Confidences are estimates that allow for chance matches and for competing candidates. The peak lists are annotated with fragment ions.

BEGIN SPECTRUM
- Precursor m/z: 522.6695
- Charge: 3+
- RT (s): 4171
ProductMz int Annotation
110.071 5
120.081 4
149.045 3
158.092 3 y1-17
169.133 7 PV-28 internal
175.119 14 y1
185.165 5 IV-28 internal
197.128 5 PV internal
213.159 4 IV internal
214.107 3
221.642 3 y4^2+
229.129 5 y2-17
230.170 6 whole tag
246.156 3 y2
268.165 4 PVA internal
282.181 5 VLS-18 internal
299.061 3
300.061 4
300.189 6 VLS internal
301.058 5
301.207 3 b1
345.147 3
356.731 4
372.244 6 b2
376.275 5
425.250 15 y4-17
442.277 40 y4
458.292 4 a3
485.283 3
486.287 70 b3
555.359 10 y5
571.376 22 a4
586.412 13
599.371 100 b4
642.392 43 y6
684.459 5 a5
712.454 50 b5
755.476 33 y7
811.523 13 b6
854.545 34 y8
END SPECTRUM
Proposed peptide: [TMT6plex]-AANLIVLSLPVAR
Match confidence: firm
Chemical formula: C69[13C]4H129N18[15N]O18; Precursor error: -0.1 ppm; Share of listed intensity explained: 90%; Measured neutral mass: 1564.987 Da; Stretches of unproven order: P10-V11

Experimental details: This one is from Mus musculus. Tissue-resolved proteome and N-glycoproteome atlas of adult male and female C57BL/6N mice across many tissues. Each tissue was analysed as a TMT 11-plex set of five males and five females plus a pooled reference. The sample: strain: C57BL/6N; sex: male and female mixed in TMT set. Digestion protease: trypsin. The mass spectrometer used was Orbitrap Exploris 240, with HCD as the fragmentation method.